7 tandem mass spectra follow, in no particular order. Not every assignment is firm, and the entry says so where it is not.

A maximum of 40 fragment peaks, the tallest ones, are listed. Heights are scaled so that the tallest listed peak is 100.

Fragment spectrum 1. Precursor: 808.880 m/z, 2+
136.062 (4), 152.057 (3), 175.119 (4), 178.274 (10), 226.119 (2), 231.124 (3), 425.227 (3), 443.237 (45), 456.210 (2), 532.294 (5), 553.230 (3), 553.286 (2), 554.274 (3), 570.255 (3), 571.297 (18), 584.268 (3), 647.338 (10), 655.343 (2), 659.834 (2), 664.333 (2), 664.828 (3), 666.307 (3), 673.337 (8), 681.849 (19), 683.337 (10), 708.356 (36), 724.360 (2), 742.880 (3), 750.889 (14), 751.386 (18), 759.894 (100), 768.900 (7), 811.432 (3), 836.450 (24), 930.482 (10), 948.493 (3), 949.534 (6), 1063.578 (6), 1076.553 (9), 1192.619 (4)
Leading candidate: VGS(ph)TENIKHQPGGGR
Probability: 0.95
PTMs: phosphorylation on S3 | Matched intensity: 75% | Order not fixed by the main ion series: V1-S3, P11-G14
What each peak is:
- y1, 175.119
- b3-H3PO4, 226.119
- y5, 443.237
- b5-H3PO4, 456.210
- y10^2+, 532.294
- y6-NH3, 554.274
- b6-H3PO4, 570.255
- y6, 571.297
- y12^2+, 647.338
- y13-H3PO4^2+, 681.849
- b7-H3PO4, 683.337
- y7, 708.356
- p-H3PO4^2+, 759.894
- b8-H3PO4, 811.432
- y8, 836.450
- b9-H3PO4, 948.493
- y9, 949.534
- y10, 1063.578
- b10-H3PO4, 1076.553
- y11, 1192.619

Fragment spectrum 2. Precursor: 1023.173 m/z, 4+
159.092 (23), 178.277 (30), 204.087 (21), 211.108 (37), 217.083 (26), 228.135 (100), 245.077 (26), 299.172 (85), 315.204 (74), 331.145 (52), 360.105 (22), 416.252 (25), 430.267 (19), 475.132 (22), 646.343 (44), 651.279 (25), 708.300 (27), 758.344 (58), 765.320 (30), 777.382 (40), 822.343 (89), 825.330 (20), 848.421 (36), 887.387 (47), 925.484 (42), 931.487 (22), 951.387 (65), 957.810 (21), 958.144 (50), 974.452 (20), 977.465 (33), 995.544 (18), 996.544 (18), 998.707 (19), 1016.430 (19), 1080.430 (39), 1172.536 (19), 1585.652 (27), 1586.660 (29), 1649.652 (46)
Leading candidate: no peptide assigned

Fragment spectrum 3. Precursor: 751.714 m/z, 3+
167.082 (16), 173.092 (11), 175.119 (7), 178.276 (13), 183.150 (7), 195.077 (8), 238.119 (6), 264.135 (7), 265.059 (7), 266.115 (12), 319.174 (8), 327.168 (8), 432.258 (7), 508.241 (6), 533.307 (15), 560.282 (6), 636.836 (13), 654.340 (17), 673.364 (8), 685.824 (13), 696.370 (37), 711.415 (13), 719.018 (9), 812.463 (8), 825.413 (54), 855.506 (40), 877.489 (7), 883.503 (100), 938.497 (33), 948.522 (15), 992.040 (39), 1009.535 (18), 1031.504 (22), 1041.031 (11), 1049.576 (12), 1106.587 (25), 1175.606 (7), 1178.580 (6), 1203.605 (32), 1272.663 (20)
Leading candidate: ATSSGRLPLPS(ph)PALEYTLGSR
Probability: 0.99
PTMs: phosphorylation on S11 | Matched intensity: 75% | Order not fixed by the main ion series: A1-T2, S3-R6, P8-L9, P10-S11, G19-S20
What each peak is:
- b2, 173.092
- y1, 175.119
- int PS(ph), 265.059
- y3, 319.174
- y4, 432.258
- y5, 533.307
- b6, 560.282
- y12-H3PO4^2+, 636.836
- b7, 673.364
- y12^2+, 685.824
- y6, 696.370
- y7, 825.413
- a9, 855.506
- b9, 883.503
- y8, 938.497
- y18-H3PO4^2+, 948.522
- y19-H3PO4^2+, 992.040
- y9, 1009.535
- b20-NH3^2+, 1031.504
- y19^2+, 1041.031
- b11-H3PO4, 1049.576
- y10, 1106.587
- y11-H3PO4, 1175.606
- y12-H3PO4, 1272.663

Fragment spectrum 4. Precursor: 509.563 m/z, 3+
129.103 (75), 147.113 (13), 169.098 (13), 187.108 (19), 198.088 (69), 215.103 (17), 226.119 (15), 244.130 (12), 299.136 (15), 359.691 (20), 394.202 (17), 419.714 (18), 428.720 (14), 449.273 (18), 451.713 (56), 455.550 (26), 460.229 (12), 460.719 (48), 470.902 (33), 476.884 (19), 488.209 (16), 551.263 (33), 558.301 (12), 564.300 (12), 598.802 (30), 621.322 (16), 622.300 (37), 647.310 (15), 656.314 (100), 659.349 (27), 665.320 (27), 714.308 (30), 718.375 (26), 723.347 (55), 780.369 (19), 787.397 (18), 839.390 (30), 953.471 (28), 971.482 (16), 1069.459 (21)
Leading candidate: VDDKPSS(ph)PGDSSKK
Probability: 0.98
PTMs: phosphorylation on S7 | Matched intensity: 31% | Order not fixed by the main ion series: D3-K4, P5-S7, S11-K13
What each peak is:
- y1-H2O, 129.103
- y1, 147.113
- a2, 187.108
- b2, 215.103
- y7^2+, 359.691
- y8-H3PO4^2+, 394.202
- y4, 449.273
- y5, 564.300
- y6, 621.322
- y13-H3PO4^2+, 665.320
- y13^2+, 714.308
- y7, 718.375
- y8-H3PO4, 787.397
- y10-H3PO4, 971.482
- y10, 1069.459

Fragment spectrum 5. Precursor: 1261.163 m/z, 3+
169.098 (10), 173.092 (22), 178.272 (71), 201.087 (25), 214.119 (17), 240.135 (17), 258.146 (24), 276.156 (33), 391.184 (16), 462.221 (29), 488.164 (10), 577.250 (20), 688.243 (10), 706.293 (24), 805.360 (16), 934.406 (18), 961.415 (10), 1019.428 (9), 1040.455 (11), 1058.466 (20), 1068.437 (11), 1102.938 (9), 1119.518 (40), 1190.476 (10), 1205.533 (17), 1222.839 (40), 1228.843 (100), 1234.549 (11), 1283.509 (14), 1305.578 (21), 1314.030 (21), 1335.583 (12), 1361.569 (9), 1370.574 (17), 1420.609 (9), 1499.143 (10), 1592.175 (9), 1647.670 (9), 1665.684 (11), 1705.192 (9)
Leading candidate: AEEGDADEKLFEES(ph)DDKEDEDADGKEVEDADEK
Probability: 0.99
PTMs: phosphorylation on S14 | Matched intensity: 48% | Order not fixed by the main ion series: A1-E2, E3-D7, E8-L10, E12-D16, K17-E20, G24-K25, E32-K33
What each peak is:
- a2, 173.092
- b2, 201.087
- y2-H2O, 258.146
- y2, 276.156
- y3, 391.184
- y4, 462.221
- y5, 577.250
- b7, 688.243
- y6, 706.293
- y7, 805.360
- y8, 934.406
- y17^2+, 961.415
- b10-H2O, 1040.455
- b10, 1058.466
- y10, 1119.518
- b11, 1205.533
- y11, 1234.549
- y12, 1305.578
- y13, 1420.609
- b15-H3PO4, 1647.670

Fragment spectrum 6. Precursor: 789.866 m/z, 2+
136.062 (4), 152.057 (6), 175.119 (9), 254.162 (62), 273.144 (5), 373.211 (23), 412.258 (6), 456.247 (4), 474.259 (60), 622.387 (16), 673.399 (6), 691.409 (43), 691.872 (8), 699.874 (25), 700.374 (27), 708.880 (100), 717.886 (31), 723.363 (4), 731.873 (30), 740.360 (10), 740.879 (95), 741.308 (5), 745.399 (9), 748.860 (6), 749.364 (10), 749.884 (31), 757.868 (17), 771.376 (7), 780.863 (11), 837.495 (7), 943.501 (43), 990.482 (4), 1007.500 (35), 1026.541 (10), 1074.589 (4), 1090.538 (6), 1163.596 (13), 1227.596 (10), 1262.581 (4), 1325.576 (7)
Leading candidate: not identified

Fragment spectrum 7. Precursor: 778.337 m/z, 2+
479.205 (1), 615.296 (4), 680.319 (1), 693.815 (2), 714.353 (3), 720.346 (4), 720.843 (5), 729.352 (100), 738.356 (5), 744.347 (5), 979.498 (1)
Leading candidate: none found

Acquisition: The study covers Saccharomyces cerevisiae and Homo sapiens. Instrument = Orbitrap Fusion Lumos.